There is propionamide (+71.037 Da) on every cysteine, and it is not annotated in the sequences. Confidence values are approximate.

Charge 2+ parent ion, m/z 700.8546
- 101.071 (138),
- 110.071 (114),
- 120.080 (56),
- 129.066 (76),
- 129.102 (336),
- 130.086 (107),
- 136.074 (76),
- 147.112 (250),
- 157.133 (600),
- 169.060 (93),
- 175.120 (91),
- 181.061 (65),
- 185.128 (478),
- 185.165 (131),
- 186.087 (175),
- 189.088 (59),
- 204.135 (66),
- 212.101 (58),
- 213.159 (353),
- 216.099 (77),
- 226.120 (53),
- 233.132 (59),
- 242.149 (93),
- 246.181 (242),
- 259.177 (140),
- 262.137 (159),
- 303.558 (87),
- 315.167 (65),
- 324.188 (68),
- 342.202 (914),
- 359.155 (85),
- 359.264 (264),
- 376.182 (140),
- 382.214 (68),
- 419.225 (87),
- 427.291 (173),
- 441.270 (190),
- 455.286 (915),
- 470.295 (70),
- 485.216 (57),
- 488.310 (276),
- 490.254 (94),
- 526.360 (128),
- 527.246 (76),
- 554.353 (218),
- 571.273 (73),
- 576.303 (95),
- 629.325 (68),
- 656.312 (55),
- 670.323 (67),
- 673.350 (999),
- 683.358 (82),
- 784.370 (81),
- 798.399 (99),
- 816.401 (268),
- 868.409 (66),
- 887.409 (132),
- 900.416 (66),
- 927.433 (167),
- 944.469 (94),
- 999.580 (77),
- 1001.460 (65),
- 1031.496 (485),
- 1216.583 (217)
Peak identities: 147.112 (y1 +K), 262.137 (y2 +D), 376.182 (y3 +N), 576.303 (y5 +SL), 673.350 (y6 +P), 816.401 (y7 +E[+14.0157]), 944.469 (y8 +Q), 1031.496 (y9 +S), 1216.583 (y11 +GQ), 185.128 (b2 +AL), 242.149 (b3 +G), 129.102 (y1-H2O), 130.086 (y1-NH3), 359.155 (y3-NH3), 798.399 (y7-H2O), 927.433 (y8-NH3), 571.273 (y10-H2O^2), 157.133 (a2), 315.167 (SLN internal), 527.246 (PSLND internal), 101.071 (imm Q)
Best hit: ALGQSQE[+14.0157]PSLNDK, probability 0.90
Precursor mass error: +0.2 ppm
Bond coverage: 10 of 12
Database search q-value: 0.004
From protein: Na(+)/H(+) exchange regulatory cofactor NHE-RF3 (PDZK1, Q3T0X8)
Species: Bos taurus
Measured neutral mass: 1399.695 Da
Order taken from the database: A1-L2, S9-L10

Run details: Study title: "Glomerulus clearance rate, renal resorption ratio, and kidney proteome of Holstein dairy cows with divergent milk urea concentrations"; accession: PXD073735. The origin of the sample is Bos taurus. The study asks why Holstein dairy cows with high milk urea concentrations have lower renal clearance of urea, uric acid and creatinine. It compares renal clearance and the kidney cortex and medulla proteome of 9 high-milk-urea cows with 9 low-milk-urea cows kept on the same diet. Conditions of this sample: strain: German Holstein; material: kidney cortex and medulla; medium: total mixed ration, 15% crude protein. Proteins were subjected to digestion with trypsin. The measurements were made on Q Exactive HF.